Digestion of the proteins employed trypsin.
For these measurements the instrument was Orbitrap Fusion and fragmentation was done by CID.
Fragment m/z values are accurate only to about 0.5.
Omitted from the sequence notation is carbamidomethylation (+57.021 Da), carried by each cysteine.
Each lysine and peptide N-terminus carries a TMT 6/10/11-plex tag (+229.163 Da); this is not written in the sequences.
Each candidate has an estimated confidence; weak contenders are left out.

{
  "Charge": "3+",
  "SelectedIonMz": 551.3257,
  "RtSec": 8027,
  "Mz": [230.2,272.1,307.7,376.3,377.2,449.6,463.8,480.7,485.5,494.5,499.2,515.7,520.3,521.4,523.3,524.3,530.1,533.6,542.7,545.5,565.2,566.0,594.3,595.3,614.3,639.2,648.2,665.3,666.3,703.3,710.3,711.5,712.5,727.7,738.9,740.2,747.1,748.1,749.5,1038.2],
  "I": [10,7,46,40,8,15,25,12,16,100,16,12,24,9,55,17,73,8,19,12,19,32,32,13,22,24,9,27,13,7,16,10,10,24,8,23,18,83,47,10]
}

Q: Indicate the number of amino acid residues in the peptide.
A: Residue count: 10.

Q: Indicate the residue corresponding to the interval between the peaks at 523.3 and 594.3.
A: Gap: 71.0 | Match: alanine (A) | Residue mass: 71.0

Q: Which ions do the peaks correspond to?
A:
mz,ion
376.3,y1
523.3,y2
594.3,y3
665.3,y4
499.2,b2
614.3,b3
307.7,b3²⁺
494.5,b6²⁺
530.1,b7²⁺
565.2,b8²⁺
639.2,b9²⁺
485.5,b6-H2O²⁺
545.5,precursor-H2O³⁺
377.2,y1+i
524.3,y2+i
595.3,y3+i
666.3,y4+i

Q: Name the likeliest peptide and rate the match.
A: LRDLMEAAFK
How sure: 0.99

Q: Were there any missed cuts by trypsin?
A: Cleavage did not occur after R2; the total is 1.

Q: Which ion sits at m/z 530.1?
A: The peak at m/z 530.1 comes from b7²⁺, that is, the first 7 residues (LRDLMEA), charge 2+.

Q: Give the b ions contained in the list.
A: b2, b3, b6, b7, b8 and b9.

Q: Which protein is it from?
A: Midasin (MDN1, Q9NU22), residues 145 to 154.